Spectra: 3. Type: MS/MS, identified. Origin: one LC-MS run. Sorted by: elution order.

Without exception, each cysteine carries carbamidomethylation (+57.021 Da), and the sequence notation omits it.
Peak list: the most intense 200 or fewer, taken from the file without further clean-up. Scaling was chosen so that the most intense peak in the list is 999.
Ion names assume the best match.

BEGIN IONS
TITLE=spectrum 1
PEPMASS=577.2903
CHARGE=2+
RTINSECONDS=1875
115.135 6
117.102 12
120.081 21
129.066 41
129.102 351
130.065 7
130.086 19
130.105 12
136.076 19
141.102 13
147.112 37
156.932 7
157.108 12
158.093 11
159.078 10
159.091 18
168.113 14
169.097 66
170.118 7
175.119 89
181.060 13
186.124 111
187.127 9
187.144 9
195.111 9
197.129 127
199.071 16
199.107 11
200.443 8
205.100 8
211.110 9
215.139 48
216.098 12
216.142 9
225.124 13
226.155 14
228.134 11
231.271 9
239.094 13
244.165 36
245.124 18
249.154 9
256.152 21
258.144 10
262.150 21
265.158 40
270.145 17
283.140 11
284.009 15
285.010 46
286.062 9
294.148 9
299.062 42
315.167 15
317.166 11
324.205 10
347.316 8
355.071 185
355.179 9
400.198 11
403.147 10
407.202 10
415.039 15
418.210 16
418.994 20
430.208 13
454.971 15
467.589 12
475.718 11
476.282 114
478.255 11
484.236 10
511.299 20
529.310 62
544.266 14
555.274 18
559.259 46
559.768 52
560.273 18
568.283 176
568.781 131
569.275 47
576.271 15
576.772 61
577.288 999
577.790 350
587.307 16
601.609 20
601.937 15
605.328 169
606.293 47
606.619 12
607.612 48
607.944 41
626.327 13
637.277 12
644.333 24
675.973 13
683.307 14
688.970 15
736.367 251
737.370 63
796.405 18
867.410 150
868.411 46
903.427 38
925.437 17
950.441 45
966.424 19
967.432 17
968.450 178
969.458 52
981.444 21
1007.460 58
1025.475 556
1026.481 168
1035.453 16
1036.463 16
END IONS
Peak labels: 175.119 -> y1, 262.150 -> y2, 476.282 -> y4, 605.328 -> y5, 736.367 -> y6, 867.410 -> y7, 968.450 -> y8, 1025.475 -> y9, 186.124 -> b2, 418.210 -> b4, 157.108 -> y1-H2O, 158.093 -> y1-NH3, 245.124 -> y2-NH3, 587.307 -> y5-H2O, 950.441 -> y8-H2O, 1007.460 -> y9-H2O, 168.113 -> b2-H2O, 169.097 -> b2-NH3, 270.145 -> b3-NH3, 400.198 -> b4-H2O, 568.283 -> p-H2O++, 577.288 -> p++, 159.078 -> internal GT, 187.144 -> internal TL-CO, 197.129 -> internal TL-H2O, 215.139 -> internal TL, 187.127 -> b2 isotope, 216.142 -> internal TL isotope, 568.781 -> p-H2O++ isotope, 577.790 -> p++ isotope, 737.370 -> y6 isotope, 868.411 -> y7 isotope, 969.458 -> y8 isotope, 1026.481 -> y9 isotope
Proposed sequence: KGTMMETLSR
Estimated confidence: very strong

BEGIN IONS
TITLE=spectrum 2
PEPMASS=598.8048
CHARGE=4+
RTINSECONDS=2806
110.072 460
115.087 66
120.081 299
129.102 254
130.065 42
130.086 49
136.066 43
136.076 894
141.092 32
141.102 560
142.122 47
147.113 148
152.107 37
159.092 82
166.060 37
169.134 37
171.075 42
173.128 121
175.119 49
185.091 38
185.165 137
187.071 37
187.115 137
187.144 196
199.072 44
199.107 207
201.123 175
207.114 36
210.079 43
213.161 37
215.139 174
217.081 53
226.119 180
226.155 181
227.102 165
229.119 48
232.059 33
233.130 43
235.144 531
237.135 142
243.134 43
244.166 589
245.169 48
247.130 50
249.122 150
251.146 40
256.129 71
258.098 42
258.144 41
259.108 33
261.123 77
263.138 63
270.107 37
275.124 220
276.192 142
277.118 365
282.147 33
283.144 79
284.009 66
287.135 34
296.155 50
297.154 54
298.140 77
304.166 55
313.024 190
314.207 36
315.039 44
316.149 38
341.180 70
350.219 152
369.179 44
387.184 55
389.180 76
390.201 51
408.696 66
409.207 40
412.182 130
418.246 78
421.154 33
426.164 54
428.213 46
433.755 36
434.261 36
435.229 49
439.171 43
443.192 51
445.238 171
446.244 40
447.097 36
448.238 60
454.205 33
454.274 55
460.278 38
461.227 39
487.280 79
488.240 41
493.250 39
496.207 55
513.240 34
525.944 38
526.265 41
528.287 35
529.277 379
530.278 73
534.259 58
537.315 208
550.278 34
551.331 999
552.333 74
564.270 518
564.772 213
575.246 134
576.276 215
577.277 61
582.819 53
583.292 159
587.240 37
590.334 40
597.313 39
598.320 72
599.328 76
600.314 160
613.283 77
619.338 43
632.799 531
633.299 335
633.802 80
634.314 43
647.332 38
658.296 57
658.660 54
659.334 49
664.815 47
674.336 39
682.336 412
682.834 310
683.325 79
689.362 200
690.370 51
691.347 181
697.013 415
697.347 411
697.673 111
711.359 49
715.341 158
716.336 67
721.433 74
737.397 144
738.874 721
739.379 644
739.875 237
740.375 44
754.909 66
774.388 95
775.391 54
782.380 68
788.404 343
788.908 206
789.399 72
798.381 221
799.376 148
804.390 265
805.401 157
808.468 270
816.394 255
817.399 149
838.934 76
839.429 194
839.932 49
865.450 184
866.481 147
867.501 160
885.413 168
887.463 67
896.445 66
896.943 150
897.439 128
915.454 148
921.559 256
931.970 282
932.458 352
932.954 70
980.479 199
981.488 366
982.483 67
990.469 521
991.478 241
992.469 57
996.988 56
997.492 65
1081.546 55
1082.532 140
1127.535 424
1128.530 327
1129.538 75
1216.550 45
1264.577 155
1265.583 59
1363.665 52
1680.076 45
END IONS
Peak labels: 147.113 -> y1, 244.166 -> y2, 445.238 -> y4, 576.276 -> y5, 689.362 -> y6, 804.390 -> y7, 990.469 -> y8, 1127.535 -> y9, 564.270 -> y9++, 1264.577 -> y10, 632.799 -> y10++, 1363.665 -> y11, 682.336 -> y11++, 738.874 -> y12++, 788.404 -> y13++, 525.944 -> y13+++, 838.934 -> y14++, 896.445 -> y15++, 931.970 -> y16++, 129.102 -> y1-H2O, 130.086 -> y1-NH3, 226.155 -> y2-H2O, 341.180 -> y3-NH3, 428.213 -> y4-NH3, 287.135 -> b2-H2O, 513.240 -> b4-NH3, 583.292 -> b5-H2O, 297.154 -> internal PQA, 298.140 -> internal DTV-H2O, 314.207 -> internal TVI, 316.149 -> internal DTV, 350.219 -> internal IVH, 389.180 -> internal YPQ, 412.182 -> internal PQAD, 439.171 -> internal HWD, 487.280 -> internal IVHH, 110.072 -> immonium H, 136.076 -> immonium Y, 159.092 -> immonium W, 245.169 -> y2 isotope, 446.244 -> y4 isotope, 564.772 -> y9++ isotope, 577.277 -> y5 isotope, 633.299 -> y10++ isotope, 633.802 -> y10++ 2nd isotope, 682.834 -> y11++ isotope, 690.370 -> y6 isotope, 739.379 -> y12++ isotope, 739.875 -> y12++ 2nd isotope, 740.375 -> y12++ 3rd isotope, 788.908 -> y13++ isotope, 805.401 -> y7 isotope, 991.478 -> y8 isotope, 1128.530 -> y9 isotope, 1129.538 -> y9 2nd isotope, 1265.583 -> y10 isotope
Proposed sequence: [Acetyl]-VYPQADTVIVHHWDIMSNPK
Estimated confidence: strong

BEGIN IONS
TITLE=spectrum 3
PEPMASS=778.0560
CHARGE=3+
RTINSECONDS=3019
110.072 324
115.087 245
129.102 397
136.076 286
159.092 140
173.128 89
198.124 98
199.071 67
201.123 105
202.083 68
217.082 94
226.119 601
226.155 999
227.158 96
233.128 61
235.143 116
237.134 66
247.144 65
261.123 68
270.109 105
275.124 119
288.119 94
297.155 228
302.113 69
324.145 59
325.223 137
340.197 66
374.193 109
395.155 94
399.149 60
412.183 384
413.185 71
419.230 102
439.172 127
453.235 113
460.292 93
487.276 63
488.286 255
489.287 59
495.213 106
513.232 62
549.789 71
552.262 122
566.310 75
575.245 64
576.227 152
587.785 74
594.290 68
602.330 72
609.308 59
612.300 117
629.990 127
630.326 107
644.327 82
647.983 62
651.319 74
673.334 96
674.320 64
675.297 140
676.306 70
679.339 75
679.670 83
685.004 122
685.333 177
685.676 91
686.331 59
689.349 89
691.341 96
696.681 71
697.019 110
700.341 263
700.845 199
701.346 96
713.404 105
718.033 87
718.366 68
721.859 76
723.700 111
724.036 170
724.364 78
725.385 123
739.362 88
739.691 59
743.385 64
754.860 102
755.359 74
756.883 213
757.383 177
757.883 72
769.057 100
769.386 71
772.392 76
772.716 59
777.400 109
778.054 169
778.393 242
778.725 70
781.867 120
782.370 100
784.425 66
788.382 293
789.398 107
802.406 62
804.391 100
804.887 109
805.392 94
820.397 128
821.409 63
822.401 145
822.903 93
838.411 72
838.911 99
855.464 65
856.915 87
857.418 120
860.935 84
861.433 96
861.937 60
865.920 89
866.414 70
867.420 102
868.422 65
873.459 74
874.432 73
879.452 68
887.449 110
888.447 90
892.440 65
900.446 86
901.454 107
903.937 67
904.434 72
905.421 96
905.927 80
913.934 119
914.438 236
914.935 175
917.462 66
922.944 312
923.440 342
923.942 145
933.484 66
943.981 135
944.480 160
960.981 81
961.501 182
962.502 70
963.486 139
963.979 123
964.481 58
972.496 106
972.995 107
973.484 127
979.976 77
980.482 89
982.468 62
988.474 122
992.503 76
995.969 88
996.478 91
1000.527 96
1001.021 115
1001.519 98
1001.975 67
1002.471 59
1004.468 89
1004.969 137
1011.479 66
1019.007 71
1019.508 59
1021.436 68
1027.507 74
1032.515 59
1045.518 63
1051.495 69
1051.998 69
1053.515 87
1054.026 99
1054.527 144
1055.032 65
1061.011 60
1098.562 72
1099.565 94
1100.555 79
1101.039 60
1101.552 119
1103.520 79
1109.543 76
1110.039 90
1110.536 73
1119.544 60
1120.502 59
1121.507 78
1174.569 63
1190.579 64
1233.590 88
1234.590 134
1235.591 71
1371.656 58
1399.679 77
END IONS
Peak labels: 602.330 -> y5, 689.349 -> y6, 820.397 -> y7, 933.484 -> y8, 1234.590 -> y10, 1371.656 -> y11, 754.860 -> y12++, 804.391 -> y13++, 860.935 -> y14++, 960.981 -> y16++, 679.339 -> y17+++, 226.119 -> b2, 297.155 -> b3, 412.183 -> b4, 513.232 -> b5, 612.300 -> b6, 725.385 -> b7, 961.501 -> b9, 1098.562 -> b10, 549.789 -> b10++, 1399.679 -> b12, 700.341 -> b12++, 756.883 -> b13++, 822.401 -> b14++, 865.920 -> b15++, 235.143 -> y4-H2O++, 901.454 -> y15-H2O++, 1045.518 -> y18-NH3++, 1109.543 -> y19-NH3++, 395.155 -> b4-NH3, 495.213 -> b5-H2O, 594.290 -> b6-H2O, 691.341 -> b12-H2O++, 856.915 -> b15-H2O++, 857.418 -> b15-NH3++, 914.438 -> b16-H2O++, 1027.507 -> b18-NH3++, 198.124 -> a2, 778.054 -> p+++, 270.109 -> internal ADT-H2O, 288.119 -> internal ADT, 374.193 -> internal VHH, 439.172 -> internal HWD, 487.276 -> internal IVHH, 576.227 -> internal HHWD, 110.072 -> immonium H, 159.092 -> immonium W, 413.185 -> b4 isotope, 679.670 -> y17+++ isotope, 700.845 -> b12++ isotope, 701.346 -> b12++ 2nd isotope, 755.359 -> y12++ isotope, 757.383 -> b13++ isotope, 757.883 -> b13++ 2nd isotope, 778.393 -> p+++ isotope, 778.725 -> p+++ 2nd isotope, 804.887 -> y13++ isotope, 805.392 -> y13++ 2nd isotope, 822.903 -> b14++ isotope, 861.433 -> y14++ isotope, 861.937 -> y14++ 2nd isotope, 866.414 -> b15++ isotope, 914.935 -> b16-H2O++ isotope, 962.502 -> b9 isotope, 1099.565 -> b10 isotope, 1110.039 -> y19-NH3++ isotope, 1110.536 -> y19-NH3++ 2nd isotope, 1235.591 -> y10 isotope
Proposed sequence: PQADTVIVHHWDIMSN[Deamidated]PKSR
Estimated confidence: very strong

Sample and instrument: In terms of species, the sample is from Homo sapiens. Fragment ions were generated by HCD.